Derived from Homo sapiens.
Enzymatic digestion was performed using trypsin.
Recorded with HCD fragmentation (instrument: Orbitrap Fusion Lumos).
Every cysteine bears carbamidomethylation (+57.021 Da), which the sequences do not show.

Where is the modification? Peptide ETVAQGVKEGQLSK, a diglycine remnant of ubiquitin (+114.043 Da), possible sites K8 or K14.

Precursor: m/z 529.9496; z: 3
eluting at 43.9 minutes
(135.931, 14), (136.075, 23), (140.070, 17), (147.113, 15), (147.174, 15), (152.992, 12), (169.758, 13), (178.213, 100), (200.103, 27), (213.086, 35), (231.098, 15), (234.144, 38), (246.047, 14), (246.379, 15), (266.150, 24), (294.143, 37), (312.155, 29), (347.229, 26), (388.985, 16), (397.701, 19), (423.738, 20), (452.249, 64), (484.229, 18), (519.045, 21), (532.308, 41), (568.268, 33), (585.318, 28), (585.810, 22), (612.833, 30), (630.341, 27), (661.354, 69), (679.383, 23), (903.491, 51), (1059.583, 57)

The signal assigned to y2 at 234.144, y5 at 532.308 and y6 at 661.354 is compatible with K8 and not with K14. Site: K8. Peptide: ETVAQGVK[GG]EGQLSK.

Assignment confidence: 0.99
Fragment annotation: 147.11 -> y1 | 234.14 -> y2 | 347.23 -> y3 | 532.31 -> y5 | 661.35 -> y6 | 903.49 -> y7 | 452.25 -> y7 2+ | 1059.58 -> y9 | 679.38 -> y12 2+ | 231.10 -> b2 | 585.32 -> y10-H2O 2+ | 585.81 -> y10-NH3 2+ | 213.09 -> b2-H2O | 312.16 -> b3-H2O | 568.27 -> b6-H2O | 200.10 -> internal AQ